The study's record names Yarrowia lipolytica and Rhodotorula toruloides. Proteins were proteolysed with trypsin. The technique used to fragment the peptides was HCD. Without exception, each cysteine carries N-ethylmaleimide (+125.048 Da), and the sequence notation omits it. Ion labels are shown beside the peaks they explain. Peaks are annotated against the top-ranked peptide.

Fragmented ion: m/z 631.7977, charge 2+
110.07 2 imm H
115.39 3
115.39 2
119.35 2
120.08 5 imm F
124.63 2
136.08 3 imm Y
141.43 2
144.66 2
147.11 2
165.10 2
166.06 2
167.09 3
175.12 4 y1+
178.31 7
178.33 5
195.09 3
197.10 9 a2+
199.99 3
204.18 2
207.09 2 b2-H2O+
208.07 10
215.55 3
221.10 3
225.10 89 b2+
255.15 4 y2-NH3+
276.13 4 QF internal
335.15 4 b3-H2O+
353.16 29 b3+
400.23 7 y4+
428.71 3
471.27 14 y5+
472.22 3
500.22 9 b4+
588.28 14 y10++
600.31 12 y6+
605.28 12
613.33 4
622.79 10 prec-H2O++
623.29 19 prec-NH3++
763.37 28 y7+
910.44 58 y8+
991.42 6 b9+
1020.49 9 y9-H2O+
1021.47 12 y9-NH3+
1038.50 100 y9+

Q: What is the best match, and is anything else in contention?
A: SHQFYEAGAPR 0.99

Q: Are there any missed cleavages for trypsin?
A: None present.